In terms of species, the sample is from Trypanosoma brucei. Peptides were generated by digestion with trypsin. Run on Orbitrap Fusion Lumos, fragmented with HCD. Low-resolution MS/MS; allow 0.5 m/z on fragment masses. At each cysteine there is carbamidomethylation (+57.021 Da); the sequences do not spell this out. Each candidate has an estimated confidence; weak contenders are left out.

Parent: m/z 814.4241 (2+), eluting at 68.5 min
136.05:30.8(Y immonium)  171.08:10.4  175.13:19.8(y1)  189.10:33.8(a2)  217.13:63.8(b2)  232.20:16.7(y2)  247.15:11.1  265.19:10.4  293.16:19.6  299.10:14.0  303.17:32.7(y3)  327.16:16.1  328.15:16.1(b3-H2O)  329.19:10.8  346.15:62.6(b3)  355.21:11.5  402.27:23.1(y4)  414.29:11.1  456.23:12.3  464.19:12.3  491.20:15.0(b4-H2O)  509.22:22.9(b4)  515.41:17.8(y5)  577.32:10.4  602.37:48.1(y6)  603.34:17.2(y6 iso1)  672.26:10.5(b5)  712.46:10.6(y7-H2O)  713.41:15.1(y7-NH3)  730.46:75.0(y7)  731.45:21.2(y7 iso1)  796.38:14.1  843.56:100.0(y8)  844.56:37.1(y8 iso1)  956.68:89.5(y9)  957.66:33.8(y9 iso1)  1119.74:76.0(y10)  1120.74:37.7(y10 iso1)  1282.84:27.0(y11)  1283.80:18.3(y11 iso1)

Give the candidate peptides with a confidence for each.
SEEYYLLQSLVAGR
How sure: 99%

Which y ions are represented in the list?
y1, y2, y3, y4, y5, y6, y7, y8, y9, y10 and y11.